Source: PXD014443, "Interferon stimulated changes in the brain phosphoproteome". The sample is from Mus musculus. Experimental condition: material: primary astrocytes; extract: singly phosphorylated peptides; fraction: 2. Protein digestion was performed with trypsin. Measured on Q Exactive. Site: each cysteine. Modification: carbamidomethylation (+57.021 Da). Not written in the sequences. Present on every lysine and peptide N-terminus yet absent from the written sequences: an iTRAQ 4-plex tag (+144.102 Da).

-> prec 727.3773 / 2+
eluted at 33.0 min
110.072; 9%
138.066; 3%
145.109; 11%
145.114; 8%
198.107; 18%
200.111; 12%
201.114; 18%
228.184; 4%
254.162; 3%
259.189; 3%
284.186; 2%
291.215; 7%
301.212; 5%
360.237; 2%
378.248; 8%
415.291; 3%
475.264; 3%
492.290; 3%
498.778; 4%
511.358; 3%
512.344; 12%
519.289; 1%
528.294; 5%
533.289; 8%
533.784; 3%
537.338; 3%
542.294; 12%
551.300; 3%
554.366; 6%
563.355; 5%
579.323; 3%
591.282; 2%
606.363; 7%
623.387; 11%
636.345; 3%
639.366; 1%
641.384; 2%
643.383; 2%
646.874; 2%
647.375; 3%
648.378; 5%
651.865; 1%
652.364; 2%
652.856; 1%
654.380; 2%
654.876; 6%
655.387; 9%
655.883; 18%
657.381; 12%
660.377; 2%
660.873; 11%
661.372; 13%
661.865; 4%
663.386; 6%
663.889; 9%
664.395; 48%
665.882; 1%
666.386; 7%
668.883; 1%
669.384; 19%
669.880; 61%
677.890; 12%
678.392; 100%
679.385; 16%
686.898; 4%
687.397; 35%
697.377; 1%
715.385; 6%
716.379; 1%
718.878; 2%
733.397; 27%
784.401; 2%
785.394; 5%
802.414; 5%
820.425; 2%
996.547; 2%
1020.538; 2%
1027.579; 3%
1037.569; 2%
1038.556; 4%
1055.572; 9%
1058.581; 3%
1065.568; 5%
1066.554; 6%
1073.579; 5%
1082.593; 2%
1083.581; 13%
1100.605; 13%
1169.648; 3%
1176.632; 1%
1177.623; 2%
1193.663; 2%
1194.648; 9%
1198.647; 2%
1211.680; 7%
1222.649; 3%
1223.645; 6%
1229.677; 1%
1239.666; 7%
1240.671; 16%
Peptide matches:
  RPRS[+79.9663]PGSNSK 0.99
Precursor mass error: -2.9 ppm
Explained intensity: 28%
Backbone bonds with an ion: 8 of 9
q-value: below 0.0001
Protein's organism: Mus musculus
Measured neutral mass: 1452.740 Da
Stretches of unproven order: P2-R3
Ion assignments: cleaved tag 145.109 | y1 291.215 | b1 301.212 | y2-H2O 360.237 | y2 378.248 | y3-NH3 475.264 | y3 492.290 | y9-H3PO4 2+ 528.294 | b9-H3PO4 2+ 533.289 | b3-NH3 537.338 | b3 554.366 | y4 579.323 | b4-H3PO4 623.387 | y5 636.345 | precursor-H3PO4 2+ 678.392 | y6-H2O 715.385 | y6 733.397 | y7-H3PO4 802.414 | y9-H3PO4 1055.572 | b9-H3PO4 1065.568